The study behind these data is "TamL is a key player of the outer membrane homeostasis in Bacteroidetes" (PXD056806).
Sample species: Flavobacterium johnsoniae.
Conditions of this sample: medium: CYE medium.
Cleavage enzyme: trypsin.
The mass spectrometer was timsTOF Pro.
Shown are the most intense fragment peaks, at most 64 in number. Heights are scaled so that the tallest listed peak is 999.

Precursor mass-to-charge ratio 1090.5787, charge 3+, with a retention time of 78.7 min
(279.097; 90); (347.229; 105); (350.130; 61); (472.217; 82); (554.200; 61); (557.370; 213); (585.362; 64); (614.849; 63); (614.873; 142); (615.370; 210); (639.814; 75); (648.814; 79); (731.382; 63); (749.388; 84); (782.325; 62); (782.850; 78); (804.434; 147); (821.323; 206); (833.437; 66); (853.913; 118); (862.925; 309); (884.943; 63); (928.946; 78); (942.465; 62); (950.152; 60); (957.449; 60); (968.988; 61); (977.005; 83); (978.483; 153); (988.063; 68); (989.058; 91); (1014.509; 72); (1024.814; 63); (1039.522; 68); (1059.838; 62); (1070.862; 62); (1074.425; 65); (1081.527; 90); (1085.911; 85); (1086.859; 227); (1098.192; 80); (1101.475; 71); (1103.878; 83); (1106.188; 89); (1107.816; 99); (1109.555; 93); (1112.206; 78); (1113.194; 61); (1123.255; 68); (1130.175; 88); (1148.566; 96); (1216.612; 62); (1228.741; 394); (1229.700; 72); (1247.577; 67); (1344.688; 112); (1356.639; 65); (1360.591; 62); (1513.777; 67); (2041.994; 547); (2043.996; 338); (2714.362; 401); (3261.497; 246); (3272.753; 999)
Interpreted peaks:
y3 +TVK 347.229
y5 +PI 557.370
y11 1228.741
y11(2+) 614.873
b5 585.362
b12(2+) 648.814
b16(2+) 884.943
b17(2+) +D 942.465
b19 +AS 2041.994
b12-H2O(2+) 639.814
b18-H2O(2+) 968.988
y11(2+) M+1 615.370
Leading candidate: LETLKPEPDDASPLVYDASPSFINLPITVK (low, 60%)
Precursor neutral mass: 3268.714 Da